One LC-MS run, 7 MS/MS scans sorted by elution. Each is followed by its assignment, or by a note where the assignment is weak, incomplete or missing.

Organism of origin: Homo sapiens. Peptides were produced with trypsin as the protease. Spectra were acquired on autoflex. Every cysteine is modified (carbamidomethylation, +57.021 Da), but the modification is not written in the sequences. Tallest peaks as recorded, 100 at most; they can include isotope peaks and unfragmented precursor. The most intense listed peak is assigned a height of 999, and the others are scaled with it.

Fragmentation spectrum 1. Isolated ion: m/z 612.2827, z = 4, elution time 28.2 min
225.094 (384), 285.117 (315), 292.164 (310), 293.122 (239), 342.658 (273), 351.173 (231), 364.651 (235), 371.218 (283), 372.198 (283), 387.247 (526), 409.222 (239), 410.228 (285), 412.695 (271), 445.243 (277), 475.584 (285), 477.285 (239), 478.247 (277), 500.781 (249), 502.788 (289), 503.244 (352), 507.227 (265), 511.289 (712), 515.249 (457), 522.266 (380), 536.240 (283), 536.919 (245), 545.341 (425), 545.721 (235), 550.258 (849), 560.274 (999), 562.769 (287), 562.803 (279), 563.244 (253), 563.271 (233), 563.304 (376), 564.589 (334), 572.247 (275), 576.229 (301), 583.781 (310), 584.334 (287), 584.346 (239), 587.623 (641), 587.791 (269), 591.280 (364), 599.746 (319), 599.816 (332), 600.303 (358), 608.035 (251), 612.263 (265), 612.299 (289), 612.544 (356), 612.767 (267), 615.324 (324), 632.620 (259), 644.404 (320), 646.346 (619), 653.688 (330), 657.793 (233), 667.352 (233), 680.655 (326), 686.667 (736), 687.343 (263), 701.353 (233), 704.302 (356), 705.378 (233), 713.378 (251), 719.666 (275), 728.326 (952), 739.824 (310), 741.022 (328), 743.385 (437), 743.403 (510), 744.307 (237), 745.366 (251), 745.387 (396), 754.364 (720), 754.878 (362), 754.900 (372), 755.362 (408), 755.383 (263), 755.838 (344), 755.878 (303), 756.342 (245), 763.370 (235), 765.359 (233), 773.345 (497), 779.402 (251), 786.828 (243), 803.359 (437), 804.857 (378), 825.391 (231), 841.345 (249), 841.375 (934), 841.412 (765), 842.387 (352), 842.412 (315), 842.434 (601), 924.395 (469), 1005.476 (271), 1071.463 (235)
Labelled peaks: y3 at 409.222, y4 at 576.229, y6 at 744.307, y7 at 841.375, y12++ at 704.302, y14++ at 803.359, y20+++ at 773.345, b2 at 292.164, b5 at 591.280, b6 at 728.326, b7 at 841.412, b13+++ at 475.584, y4-H3PO4 at 478.247, y6-H3PO4 at 646.346, y7-H3PO4 at 743.403, y8-H3PO4 at 924.395, y14-H3PO4++ at 754.364, b3-NH3 at 372.198, b7-NH3++ at 412.695, parent-H3PO4++++ at 587.791, parent-NH3++++ at 608.035, PDSHL internal at 550.258, PTLGSK internal at 584.334, b7 13C at 842.412
Potential peptides:
  KYPDSHLPTLGSKT[Phospho]PPAS[Phospho]PHR (prob. 80%)
  KYPDSHLPTLGS[Phospho]KTPPAS[Phospho]PHR (prob. 15%)
The site of the modification is ambiguous.

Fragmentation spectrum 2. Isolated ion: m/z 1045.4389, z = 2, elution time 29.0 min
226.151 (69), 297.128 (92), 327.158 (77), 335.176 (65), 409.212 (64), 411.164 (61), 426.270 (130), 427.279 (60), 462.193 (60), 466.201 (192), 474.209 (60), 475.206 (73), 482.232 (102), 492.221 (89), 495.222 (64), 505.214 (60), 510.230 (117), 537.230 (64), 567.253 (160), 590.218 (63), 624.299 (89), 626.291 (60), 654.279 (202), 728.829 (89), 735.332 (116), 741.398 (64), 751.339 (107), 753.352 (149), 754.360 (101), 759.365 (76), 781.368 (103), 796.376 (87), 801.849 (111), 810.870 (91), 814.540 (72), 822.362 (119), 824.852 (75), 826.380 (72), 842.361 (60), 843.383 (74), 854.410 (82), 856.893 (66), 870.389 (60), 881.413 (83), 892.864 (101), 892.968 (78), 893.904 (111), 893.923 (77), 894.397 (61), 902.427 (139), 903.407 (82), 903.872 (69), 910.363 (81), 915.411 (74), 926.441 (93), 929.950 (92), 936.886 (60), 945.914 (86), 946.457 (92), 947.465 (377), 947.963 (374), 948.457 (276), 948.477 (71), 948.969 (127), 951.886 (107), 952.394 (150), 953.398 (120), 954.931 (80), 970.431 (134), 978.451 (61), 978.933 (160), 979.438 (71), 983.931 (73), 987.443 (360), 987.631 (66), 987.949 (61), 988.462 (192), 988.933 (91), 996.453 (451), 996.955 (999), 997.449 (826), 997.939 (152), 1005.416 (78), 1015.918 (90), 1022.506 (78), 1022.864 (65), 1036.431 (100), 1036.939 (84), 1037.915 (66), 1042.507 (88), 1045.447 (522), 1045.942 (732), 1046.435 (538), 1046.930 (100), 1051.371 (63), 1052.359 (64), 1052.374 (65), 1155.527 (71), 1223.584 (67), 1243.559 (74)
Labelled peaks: y3 at 411.164, y9 at 970.431, b5 at 510.230, b6 at 567.253, b7 at 654.279, b8 at 753.352, y4-H3PO4 at 426.270, y7-H2O at 751.339, y18-H3PO4++ at 902.427, b5-H2O at 492.221, a7 at 626.291, parent-H3PO4++ at 996.453, parent-H2O++ at 1036.431, parent++ at 1045.447, PSHGS internal at 466.201, b8 13C at 754.360, parent-H3PO4++ 13C at 996.955, parent-H3PO4++ 13C2 at 997.449, parent-H2O++ 13C at 1036.939, parent++ 13C at 1045.942, parent++ 13C2 at 1046.435, parent++ 13C3 at 1046.930
Potential peptides:
  STPSHGSVS[Phospho]SLNSTGSLS[Phospho]PK (prob. 50%)
  STPSHGSVSS[Phospho]LNSTGSLS[Phospho]PK (prob. 30%)
  STPSHGSVSSLNSTGS[Phospho]LS[Phospho]PK (prob. 10%)
The site of the modification is ambiguous.

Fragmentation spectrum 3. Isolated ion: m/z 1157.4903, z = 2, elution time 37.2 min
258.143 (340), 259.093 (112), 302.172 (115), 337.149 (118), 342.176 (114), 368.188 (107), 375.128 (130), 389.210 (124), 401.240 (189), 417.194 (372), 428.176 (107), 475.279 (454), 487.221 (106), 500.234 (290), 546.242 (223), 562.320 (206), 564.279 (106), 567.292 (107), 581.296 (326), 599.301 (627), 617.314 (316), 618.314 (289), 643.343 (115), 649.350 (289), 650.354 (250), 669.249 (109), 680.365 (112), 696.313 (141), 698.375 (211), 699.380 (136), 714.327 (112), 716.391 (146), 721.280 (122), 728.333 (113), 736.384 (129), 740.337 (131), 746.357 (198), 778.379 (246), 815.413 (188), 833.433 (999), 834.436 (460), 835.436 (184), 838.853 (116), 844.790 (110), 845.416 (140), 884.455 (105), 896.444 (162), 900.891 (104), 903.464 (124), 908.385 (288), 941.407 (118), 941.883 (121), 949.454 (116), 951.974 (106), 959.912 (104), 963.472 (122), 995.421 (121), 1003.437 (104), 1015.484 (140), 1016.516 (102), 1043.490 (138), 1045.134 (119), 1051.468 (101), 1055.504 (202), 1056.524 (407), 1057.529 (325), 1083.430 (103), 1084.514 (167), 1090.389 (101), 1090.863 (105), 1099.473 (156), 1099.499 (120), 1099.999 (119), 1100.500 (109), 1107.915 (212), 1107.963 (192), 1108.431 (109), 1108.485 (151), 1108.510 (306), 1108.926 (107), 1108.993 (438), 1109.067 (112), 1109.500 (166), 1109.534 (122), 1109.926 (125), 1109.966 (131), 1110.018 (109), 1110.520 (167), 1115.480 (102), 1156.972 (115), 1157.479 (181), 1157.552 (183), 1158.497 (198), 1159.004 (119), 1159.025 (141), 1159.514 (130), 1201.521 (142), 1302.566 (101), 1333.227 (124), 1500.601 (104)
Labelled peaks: y4 at 475.279, y5 at 562.320, y6 at 649.350, y7 at 736.384, y8 at 833.433, y11 at 1201.521, y12 at 1302.566, y20++ at 1107.963, b4 at 401.240, b6 at 617.314, b7 at 716.391, b8 at 845.416, y2-NH3 at 258.143, y8-H2O at 815.413, y10-H3PO4 at 1016.516, y14-H3PO4 at 1500.601, y17-H3PO4++ at 908.385, b6-H2O at 599.301, b7-H2O at 698.375, b10-H3PO4 at 1015.484, parent-H3PO4++ at 1108.510, SIT internal at 302.172, y6 13C at 650.354, b7-H2O 13C at 699.380, y8 13C at 834.436, y8 13C2 at 835.436
Potential peptides:
  VSITSEVES[Phospho]TSNS[Phospho]PSSSSLQK (prob. 80%)
  VSITSEVEST[Phospho]SNS[Phospho]PSSSSLQK (prob. 5%)
  VSITSEVESTS[Phospho]NS[Phospho]PSSSSLQK (prob. 5%)
The site of the modification is ambiguous.

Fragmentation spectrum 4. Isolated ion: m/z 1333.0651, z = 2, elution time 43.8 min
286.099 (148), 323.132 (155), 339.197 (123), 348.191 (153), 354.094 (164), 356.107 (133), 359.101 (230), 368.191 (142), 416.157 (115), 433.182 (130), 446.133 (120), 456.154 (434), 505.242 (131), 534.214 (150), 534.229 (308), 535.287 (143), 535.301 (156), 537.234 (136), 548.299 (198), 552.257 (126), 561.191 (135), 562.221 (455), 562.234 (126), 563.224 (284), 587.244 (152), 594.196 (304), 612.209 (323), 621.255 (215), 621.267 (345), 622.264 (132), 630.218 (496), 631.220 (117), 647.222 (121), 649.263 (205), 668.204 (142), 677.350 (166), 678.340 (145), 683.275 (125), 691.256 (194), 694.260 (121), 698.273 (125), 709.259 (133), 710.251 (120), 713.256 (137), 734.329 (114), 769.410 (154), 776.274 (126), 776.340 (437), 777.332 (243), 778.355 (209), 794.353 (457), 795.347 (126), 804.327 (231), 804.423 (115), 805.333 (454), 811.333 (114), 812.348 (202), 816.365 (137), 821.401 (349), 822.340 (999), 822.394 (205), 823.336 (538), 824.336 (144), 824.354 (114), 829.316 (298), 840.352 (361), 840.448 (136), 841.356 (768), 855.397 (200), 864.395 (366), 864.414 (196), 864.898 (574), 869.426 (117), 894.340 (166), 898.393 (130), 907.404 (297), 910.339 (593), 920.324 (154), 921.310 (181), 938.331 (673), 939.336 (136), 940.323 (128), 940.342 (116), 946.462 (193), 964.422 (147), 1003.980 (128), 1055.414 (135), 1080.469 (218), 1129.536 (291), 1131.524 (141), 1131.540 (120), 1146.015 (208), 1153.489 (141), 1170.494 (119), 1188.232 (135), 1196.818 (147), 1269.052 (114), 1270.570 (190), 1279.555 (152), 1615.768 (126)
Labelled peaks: y3 at 348.191, y5 at 548.299, y6 at 677.350, y8 at 821.401, y16++ at 864.395, b5 at 561.191, b8 at 938.331, y16-H2O++ at 855.397, y19-H3PO4++ at 1003.980, b3-H2O at 359.101, b4-H2O at 456.154, b6-H3PO4 at 630.218, b8-H3PO4 at 840.352, b8-H2O at 920.324, a8 at 910.339, b6-H3PO4 13C at 631.220, y16++ 13C at 864.898, b8 13C at 939.336, b8 13C2 at 940.342
Potential peptides:
  ECSPSS[Phospho]PLPPLPEDEEGSEVTNSK (prob. 75%)
  ECS[Phospho]PSSPLPPLPEDEEGSEVTNSK (prob. 10%)
  something unlisted (prob. 15%)
The site of the modification is ambiguous.

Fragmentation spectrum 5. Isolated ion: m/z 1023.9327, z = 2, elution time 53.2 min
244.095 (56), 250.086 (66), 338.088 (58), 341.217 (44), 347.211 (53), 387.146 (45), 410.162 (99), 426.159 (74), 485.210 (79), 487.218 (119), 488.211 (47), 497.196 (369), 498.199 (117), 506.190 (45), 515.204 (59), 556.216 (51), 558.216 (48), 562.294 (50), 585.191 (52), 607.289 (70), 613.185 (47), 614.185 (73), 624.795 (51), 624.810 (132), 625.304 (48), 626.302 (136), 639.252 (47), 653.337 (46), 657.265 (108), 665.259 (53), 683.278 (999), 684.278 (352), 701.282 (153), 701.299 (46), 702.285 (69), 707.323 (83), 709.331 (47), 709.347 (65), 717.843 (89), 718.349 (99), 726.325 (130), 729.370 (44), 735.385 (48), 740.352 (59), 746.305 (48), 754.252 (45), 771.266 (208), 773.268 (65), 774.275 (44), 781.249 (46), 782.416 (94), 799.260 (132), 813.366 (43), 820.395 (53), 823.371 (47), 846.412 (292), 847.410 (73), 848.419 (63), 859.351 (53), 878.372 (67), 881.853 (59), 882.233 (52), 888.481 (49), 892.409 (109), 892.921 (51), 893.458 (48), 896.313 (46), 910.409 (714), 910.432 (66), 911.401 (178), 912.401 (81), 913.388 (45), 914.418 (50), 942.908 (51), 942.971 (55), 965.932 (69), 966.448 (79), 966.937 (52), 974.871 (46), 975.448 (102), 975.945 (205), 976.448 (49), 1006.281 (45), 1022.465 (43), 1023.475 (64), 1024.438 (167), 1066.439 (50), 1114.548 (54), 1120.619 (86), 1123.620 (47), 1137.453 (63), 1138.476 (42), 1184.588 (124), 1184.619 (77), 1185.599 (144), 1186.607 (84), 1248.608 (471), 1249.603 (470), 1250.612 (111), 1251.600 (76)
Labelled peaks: y4 at 556.216, y6 at 726.325, y7 at 813.366, y8 at 910.409, y11 at 1248.608, y11++ at 624.810, y12++ at 717.843, y15++ at 846.412, b6 at 613.185, b7 at 799.260, b8 at 896.313, b10 at 1137.453, y8-H2O at 892.409, y12-NH3++ at 709.331, b4-H3PO4 at 387.146, b6-H3PO4 at 515.204, b7-H3PO4 at 701.282, b7-H2O at 781.249, a6 at 585.191, a7 at 771.266, b7-H3PO4 13C at 702.285, y12++ 13C at 718.349, y11 13C at 1249.603, y11 13C2 at 1250.612
Potential peptides:
  S[Phospho]TSEGAWPQLPSGLSM[Oxidation]M[Oxidation]R (prob. 60%)
  STS[Phospho]EGAWPQLPSGLSM[Oxidation]M[Oxidation]R (prob. 25%)
  ST[Phospho]SEGAWPQLPSGLSM[Oxidation]M[Oxidation]R (prob. 10%)
The site of the modification is ambiguous.

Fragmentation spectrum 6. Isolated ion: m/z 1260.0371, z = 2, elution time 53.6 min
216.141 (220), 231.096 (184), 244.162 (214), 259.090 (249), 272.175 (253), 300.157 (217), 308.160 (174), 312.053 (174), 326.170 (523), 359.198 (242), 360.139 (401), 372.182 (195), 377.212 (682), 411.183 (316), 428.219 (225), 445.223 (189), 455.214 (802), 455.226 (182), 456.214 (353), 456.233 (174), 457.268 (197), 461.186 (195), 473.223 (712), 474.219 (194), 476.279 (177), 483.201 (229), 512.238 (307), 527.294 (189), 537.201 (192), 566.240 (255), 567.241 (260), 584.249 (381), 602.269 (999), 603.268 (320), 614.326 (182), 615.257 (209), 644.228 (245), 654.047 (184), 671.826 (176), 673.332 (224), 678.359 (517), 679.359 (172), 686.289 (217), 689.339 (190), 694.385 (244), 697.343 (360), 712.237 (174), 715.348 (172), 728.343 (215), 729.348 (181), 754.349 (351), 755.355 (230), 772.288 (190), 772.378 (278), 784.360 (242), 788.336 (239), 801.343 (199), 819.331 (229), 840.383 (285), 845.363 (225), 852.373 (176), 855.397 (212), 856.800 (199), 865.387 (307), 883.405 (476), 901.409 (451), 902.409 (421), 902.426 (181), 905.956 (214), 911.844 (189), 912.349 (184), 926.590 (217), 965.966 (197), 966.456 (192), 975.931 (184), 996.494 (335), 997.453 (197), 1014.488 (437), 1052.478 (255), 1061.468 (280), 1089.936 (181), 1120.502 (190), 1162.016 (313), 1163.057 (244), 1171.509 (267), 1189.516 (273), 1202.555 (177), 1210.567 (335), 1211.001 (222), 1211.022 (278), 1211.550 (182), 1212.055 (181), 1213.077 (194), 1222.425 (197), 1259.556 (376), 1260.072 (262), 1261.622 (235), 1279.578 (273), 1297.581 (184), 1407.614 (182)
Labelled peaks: y3 at 377.212, y4 at 476.279, y6 at 678.359, b4 at 473.223, b5 at 602.269, b6 at 715.348, b7 at 772.378, b8 at 901.409, b9 at 1014.488, y3-H2O at 359.198, y10-H3PO4 at 1120.502, y13-H3PO4 at 1407.614, b3-H2O at 326.170, b4-H2O at 455.214, b5-H2O at 584.249, b6-H2O at 697.343, b7-H2O at 754.349, b8-H2O at 883.405, b9-H2O at 996.494, ELG internal at 300.157, TEE internal at 360.139, b4-H2O 13C at 456.214, b5 13C at 603.268, y6 13C at 679.359, b7-H2O 13C at 755.355, b8 13C at 902.409
Potential peptides:
  ELTEELGELEASS[Phospho]DEEAMVTTR (prob. 70%)
  ELTEELGELEAS[Phospho]SDEEAMVTTR (prob. 20%)
The site of the modification is ambiguous.

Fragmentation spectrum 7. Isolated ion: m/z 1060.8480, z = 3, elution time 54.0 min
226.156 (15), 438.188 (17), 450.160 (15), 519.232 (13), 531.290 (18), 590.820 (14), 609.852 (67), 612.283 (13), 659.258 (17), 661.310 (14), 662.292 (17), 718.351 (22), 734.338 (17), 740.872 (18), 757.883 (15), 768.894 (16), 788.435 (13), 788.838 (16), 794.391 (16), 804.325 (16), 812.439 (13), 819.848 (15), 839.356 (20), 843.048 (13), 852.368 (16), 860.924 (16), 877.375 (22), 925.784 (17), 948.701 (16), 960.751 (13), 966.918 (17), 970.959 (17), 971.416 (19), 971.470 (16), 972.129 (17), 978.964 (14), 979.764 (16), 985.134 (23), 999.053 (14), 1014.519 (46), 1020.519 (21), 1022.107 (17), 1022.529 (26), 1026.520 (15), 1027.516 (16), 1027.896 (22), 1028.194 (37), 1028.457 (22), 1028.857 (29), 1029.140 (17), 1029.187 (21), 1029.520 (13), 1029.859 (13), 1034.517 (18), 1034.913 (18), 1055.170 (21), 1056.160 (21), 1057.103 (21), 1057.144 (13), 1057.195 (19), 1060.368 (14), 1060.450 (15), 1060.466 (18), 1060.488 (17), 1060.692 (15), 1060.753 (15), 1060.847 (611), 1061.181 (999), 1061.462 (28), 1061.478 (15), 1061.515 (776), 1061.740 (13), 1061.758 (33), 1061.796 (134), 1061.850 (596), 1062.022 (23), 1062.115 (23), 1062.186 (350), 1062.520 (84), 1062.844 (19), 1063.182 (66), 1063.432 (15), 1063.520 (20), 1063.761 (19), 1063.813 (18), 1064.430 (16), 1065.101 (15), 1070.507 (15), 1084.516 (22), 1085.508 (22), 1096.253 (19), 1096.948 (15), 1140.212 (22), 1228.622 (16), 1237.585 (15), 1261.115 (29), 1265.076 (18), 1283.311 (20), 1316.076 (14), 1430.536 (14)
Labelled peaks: y5 at 531.290, y10 at 1014.519, b6 at 661.310, b25++ at 1261.115, parent-H3PO4+++ at 1028.194, parent-NH3+++ at 1055.170, parent+++ at 1060.847, parent+++ 13C at 1061.181, parent+++ 13C2 at 1061.515
Potential peptides:
  LDSCGKPGELGLPHPLS[Phospho]TGGLPVASEDGALR (prob. 35%)
  LDSCGKPGELGLPHPLST[Phospho]GGLPVASEDGALR (prob. 20%)
  something unlisted (prob. 45%)
The site of the modification is ambiguous.